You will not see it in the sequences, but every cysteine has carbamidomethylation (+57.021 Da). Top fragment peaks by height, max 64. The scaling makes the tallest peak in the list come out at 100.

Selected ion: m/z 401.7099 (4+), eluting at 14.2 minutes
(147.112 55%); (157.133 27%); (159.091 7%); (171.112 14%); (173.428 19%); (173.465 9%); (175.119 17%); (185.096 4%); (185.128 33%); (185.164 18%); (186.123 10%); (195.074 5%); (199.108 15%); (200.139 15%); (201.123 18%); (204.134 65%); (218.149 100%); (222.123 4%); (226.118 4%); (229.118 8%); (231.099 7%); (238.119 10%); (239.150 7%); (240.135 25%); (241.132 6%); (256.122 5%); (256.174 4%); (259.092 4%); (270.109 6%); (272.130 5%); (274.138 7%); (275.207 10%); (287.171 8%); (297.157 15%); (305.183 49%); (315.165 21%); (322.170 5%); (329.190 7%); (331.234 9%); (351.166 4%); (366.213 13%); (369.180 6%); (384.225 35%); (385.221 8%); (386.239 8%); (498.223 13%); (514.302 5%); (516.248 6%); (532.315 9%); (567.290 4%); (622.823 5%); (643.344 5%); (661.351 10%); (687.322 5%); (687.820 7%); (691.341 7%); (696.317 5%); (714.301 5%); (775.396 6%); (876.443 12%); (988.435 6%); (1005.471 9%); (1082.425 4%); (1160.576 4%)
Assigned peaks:
  147.112 y1+ +K
  275.207 y2+ +K
  532.315 y4+ +EQ
  661.351 y5+ +E
  775.396 y6+ +N
  876.443 y7+ +T
  1005.471 y8+ +E
  567.290 y9++ +K
  386.239 y3-NH3+
  514.302 y4-H2O+
  643.344 y5-H2O+
  322.170 y5-H2O++
  687.322 y11-H2O++
  687.820 y11-NH3++
  185.164 a2+
Peptide call: IVEEKETNEEQKK
Estimated confidence: 99%
PTMs: none
Formula: C67H114N18O27
Theoretical neutral mass: 1602.8101 Da
Mass error: +0.3 ppm
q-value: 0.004
Protein match: Bifunctional protein GlmU (glmU, D5RDF8)
Residues: 149-161
Order not shown by the fragments: I1-E4, E10-Q11

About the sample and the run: Sample: Fusobacterium nucleatum subsp. nucleatum ATCC 23726. Conditions of this sample: strain: ATCC 23726. Enzyme used for proteolysis: trypsin. The mass spectrometer used was Orbitrap Fusion, with HCD as the fragmentation method.